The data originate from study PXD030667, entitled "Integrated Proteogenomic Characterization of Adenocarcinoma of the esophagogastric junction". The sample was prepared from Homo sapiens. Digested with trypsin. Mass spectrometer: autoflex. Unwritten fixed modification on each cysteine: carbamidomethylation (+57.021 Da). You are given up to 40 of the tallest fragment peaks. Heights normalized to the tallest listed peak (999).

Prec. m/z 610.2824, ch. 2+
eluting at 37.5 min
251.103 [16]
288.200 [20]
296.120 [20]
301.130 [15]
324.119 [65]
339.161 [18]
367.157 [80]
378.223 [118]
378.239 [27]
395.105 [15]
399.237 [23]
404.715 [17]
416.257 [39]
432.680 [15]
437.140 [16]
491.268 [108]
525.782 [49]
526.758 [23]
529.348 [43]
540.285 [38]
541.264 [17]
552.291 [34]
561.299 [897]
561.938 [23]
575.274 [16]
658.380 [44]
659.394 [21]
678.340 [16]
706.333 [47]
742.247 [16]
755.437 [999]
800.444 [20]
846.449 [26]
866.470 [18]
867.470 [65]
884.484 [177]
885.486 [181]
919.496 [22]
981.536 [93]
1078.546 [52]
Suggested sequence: AS(ph)PEPELQLR, 0.99
Mods: phosphorylation on S2
Elemental formula: C49H83N14O20P
Monoisotopic mass: 1218.5646 Da
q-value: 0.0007
Protein match: Interferon-induced helicase C domain-containing protein 1 (IFIH1, Q9BYX4)
Protein positions: 300-309
Species: Homo sapiens
Neutral mass: 1218.550 Da
Residues the ladder does not order: A1-S2, L9-R10
Interpreted peaks:
251.103 [16] (n/a)
288.200 [20] (y(2))
296.120 [20] (n/a)
301.130 [15] (n/a)
324.119 [65] (n/a)
339.161 [18] (n/a)
367.157 [80] (b(4)-H3PO4)
378.223 [118] (y(6) 2+)
378.239 [27] (n/a)
395.105 [15] (n/a)
399.237 [23] (y(3)-NH3)
404.715 [17] (n/a)
416.257 [39] (y(3))
432.680 [15] (n/a)
437.140 [16] (n/a)
491.268 [108] (y(8) 2+)
525.782 [49] (y(9)-H3PO4 2+)
526.758 [23] (n/a)
529.348 [43] (y(4))
540.285 [38] (n/a)
541.264 [17] (n/a)
552.291 [34] (n/a)
561.299 [897] (prec-H3PO4 2+)
561.938 [23] (n/a)
575.274 [16] (n/a)
658.380 [44] (y(5))
659.394 [21] (n/a)
678.340 [16] (n/a)
706.333 [47] (b(7)-H3PO4)
742.247 [16] (n/a)
755.437 [999] (y(6))
800.444 [20] (n/a)
846.449 [26] (n/a)
866.470 [18] (y(7)-H2O)
867.470 [65] (y(7)-NH3)
884.484 [177] (y(7))
885.486 [181] (y(7) isotope)
919.496 [22] (n/a)
981.536 [93] (y(8))
1078.546 [52] (n/a)